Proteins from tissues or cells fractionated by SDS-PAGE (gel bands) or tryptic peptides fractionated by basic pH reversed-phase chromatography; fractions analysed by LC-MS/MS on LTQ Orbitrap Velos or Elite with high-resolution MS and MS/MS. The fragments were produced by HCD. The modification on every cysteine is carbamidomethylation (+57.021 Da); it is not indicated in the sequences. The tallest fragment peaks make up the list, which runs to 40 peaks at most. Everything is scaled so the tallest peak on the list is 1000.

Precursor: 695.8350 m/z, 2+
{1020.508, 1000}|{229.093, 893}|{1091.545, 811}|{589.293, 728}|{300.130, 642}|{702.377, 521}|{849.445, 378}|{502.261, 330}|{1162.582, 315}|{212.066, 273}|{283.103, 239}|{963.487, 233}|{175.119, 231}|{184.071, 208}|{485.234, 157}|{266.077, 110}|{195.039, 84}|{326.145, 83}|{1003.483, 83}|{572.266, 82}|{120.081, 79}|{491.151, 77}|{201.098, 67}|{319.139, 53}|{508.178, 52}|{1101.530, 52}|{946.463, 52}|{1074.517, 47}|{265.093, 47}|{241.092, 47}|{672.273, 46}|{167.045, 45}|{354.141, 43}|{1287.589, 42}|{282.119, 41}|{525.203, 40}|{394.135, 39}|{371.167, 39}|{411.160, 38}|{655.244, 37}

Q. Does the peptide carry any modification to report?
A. None to report.

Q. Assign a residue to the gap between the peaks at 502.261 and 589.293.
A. Subtraction gives 87.032, which matches the residue mass of serine (S) (87.032).

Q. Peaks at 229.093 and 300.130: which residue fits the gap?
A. The match is alanine (A): gap 71.037, residue mass 71.037.

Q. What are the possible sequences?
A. NNAAGNFISPTER
Reliability: confident

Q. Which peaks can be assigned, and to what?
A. 120.081 imm. F | 175.119 y1 | 201.098 a2 | 212.066 b2-NH3 | 229.093 b2 | 282.119 b3-H2O | 283.103 b3-NH3 | 300.130 b3 | 319.139 internal-GNF | 354.141 b4-NH3 | 371.167 b4 | 411.160 b5-NH3 | 485.234 y4-NH3 | 502.261 y4 | 525.203 b6-NH3 | 572.266 y5-NH3 | 589.293 y5 | 672.273 b7-NH3 | 702.377 y6 | 849.445 y7 | 946.463 y8-NH3 | 963.487 y8 | 1003.483 y9-NH3 | 1020.508 y9 | 1074.517 y10-NH3 | 1091.545 y10 | 1162.582 y11

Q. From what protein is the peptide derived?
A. 2,4-dienoyl-CoA reductase [(3E)-enoyl-CoA-producing], mitochondrial (DECR1, Q16698), residues 143 to 155.

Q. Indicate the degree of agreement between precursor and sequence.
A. The m/z calculates to 695.8391, so the error is -5.9 ppm.

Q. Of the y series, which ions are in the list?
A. y1, y4, y5, y6, y7, y8, y9, y10 and y11.